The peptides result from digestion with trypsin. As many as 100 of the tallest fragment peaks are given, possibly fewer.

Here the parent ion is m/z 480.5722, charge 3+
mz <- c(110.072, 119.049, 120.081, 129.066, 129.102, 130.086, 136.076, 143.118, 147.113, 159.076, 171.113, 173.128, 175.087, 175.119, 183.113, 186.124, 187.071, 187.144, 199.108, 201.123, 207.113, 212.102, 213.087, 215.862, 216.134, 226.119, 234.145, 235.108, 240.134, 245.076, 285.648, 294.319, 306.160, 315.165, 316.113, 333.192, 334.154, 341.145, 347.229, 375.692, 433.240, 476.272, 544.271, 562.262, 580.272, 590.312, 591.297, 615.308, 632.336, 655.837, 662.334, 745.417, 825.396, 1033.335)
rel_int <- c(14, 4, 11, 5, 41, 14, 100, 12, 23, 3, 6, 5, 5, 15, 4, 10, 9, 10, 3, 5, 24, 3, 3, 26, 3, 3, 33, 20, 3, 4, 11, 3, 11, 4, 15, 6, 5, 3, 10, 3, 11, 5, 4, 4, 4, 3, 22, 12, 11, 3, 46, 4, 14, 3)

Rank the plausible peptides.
{"GKETQAYADEISK": "99%"}

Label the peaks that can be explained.
129.102	y(1)-H2O+
130.086	y(1)-NH3+
136.076	Y immonium
147.113	y(1)+
159.076	int. AD-CO
173.128	int. IS-CO
183.113	int. IS-H2O
186.124	b(2)+
187.071	int. AD
201.123	int. IS
207.113	int. AY-CO
216.134	y(2)-H2O+
234.145	y(2)+
235.108	int. AY
245.076	int. DE
315.165	b(3)+
316.113	int. ADE
347.229	y(3)+
476.272	y(4)+
544.271	b(5)+
591.297	y(5)+
615.308	b(6)+
662.334	y(6)+
825.396	y(7)+